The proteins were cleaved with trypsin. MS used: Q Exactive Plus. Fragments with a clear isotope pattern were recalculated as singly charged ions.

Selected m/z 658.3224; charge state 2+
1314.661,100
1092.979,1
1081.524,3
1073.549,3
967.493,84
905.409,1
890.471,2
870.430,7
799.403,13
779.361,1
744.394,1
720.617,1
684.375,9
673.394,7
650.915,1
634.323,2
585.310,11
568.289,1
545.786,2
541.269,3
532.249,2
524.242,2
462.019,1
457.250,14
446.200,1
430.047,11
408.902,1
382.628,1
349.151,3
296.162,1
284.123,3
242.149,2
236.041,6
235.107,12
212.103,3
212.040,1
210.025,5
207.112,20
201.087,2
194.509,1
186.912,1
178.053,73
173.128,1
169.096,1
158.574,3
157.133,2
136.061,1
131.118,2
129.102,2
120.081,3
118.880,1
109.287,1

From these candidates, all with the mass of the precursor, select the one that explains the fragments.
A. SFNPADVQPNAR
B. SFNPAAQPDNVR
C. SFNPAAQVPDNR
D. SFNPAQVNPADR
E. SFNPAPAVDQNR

Candidate A: SFNPADVQPNAR. Ion types: b and y; matched: 11 for A, 8 for B, 8 for C, 8 for D and 9 for E.

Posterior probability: 0.99
Explained peaks: imm. F 120.081; internal PA 169.096; a2 207.112; internal NP 212.103; b2 235.107; internal PAD 284.123; b3 349.151; b4 446.200; y4 457.250; y10++ 541.269; y5-NH3 568.289; y5 585.310; y6 684.375; y7 799.403; y8 870.430; y9 967.493; y10 1081.524